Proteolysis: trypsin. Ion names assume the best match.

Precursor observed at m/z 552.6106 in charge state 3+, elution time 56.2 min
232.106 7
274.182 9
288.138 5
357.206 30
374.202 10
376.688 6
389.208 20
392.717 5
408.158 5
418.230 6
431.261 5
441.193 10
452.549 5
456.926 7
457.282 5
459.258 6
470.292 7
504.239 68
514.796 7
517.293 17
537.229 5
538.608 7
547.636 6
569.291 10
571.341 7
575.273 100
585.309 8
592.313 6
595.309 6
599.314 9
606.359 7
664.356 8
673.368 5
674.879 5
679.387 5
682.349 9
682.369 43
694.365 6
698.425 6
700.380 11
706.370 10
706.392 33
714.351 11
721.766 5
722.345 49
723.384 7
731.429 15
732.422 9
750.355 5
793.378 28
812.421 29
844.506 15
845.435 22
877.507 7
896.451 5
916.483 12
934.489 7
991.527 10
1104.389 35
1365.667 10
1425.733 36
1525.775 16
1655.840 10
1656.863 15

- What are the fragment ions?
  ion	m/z
y(2) +VR	274.182
y(3) +D	389.208
y(4) +D	504.239
y(5) +A	575.273
y(5)^2	288.138
y(6) +F	722.345
y(7) +A	793.378
y(10)^2 +KIY	599.314
y(12) +LD	1425.733
b(6)	700.380
b(8) +YA	934.489
b(4)-18	441.193
b(5)-18	569.291
b(6)-18	682.369
b(7)-18	845.435
b(8)-18	916.483
LDKI internal	470.292

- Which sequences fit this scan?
  ETLDKIYAFADDVR [99%]